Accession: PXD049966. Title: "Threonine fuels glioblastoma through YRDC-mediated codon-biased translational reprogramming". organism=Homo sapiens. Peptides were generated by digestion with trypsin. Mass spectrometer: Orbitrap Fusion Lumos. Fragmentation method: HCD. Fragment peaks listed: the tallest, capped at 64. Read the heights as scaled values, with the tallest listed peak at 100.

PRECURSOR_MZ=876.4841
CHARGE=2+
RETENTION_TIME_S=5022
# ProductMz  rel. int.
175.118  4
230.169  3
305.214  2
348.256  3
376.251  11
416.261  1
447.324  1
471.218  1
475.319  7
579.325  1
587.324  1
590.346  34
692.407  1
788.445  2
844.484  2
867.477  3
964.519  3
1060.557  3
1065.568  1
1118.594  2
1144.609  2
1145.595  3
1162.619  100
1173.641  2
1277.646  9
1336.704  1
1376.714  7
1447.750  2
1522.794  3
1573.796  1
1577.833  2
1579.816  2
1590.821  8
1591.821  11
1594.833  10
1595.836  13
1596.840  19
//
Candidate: [TMTpro]-AVDPTSGQLYGLAR
Posterior probability: 0.99
Modifications: a TMTpro tag on the N-terminus
Monoisotopic mass: 1750.9538 Da
Intensity explained: 73%
Protein: Nuclear pore membrane glycoprotein 210 (NUP210, Q8TEM1)
Organism: Homo sapiens
Measured neutral mass: 1750.954 Da
Residues the ladder does not order: S6-Q8, G11-A13
Peak assignments: y11 (1162.62), b3 (590.35), b1 (376.25), y12 (1277.65), b2 (475.32), y13 (1376.71), y1 (175.12), a1 (348.26), prec-H2O²⁺ (867.48), y9 (964.52), b8 (1060.56), y11-NH3 (1145.60), y11-H2O (1144.61), whole tag (305.21), b5 (788.45), b9 (1173.64), b13 (1577.83), y4 (416.26), y5 (579.33), y10 (1065.57), a2 (447.32), b10 (1336.70), y6 (692.41), internal PTSGQ (471.22)